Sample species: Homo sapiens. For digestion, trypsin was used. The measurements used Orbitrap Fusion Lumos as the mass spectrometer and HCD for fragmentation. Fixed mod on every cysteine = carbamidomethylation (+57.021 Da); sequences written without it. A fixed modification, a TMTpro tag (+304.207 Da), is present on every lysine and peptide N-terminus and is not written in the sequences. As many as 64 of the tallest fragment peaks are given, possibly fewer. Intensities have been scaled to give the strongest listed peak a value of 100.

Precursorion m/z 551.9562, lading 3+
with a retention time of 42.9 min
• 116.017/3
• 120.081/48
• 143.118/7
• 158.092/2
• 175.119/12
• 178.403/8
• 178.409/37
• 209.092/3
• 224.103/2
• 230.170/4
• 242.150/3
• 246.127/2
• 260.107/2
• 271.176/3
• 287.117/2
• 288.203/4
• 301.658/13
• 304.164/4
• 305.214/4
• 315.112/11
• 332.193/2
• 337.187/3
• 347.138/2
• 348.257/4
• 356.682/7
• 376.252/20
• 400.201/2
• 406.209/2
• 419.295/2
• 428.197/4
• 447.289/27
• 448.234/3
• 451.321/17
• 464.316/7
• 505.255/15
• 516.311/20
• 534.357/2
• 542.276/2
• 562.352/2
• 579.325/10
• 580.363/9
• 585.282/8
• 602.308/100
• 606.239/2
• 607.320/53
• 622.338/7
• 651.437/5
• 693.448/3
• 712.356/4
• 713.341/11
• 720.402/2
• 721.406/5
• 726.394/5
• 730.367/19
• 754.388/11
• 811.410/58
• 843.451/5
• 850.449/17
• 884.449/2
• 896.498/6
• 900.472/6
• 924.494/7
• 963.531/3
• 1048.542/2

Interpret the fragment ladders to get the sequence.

A neutral mass of 1652.847 Da follows from the precursor at m/z 551.9562 with charge 3+.

y ions, from the C-terminus, starting at water plus a proton (19.018):
y1 175.119: +156.101 = R
y2 288.203: +113.084 = L/I
y3 448.234: +160.031 = C(+57.02)
y4 505.255: +57.021 = G
y5 602.308: +97.053 = P
y6 730.367: +128.059 = Q
y7 843.451: +113.084 = L/I
y8 900.472: +57.021 = G
MH+ exceeds the last y ion by 753.38, corresponding to residues not identified by this step

Start at 1.007 (a proton) and follow the b series from the N-terminus:
b1 376.252: +375.245 = A with the terminal +304.21
b2 447.289: +71.037 = A
b3 607.320: +160.031 = C(+57.02)
b4 754.388: +147.068 = F
b5 811.410: +57.022 = G
b6 924.494: +113.084 = L/I

The matching peptide is AACFGLQPGCLR; 1652.845 Da is its calculated mass. Telling L from I takes more than these masses.

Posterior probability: 0.99
What each peak is: 120.081 imm F, 158.092 y(1)-17, 175.119 y(1), 242.150 internal-LQ, 271.176 y(2)-17, 288.203 y(2), 301.658 y(5)^2+, 305.214 whole tag, 315.112 internal-PGC, 348.257 a(1), 376.252 b(1), 419.295 a(2), 428.197 internal-PGCL, 447.289 b(2), 448.234 y(3), 505.255 y(4), 579.325 a(3), 585.282 y(5)-17, 602.308 y(5), 607.320 b(3), 713.341 y(6)-17, 726.394 a(4), 730.367 y(6), 754.388 b(4), 811.410 b(5), 843.451 y(7), 896.498 a(6), 900.472 y(8), 924.494 b(6)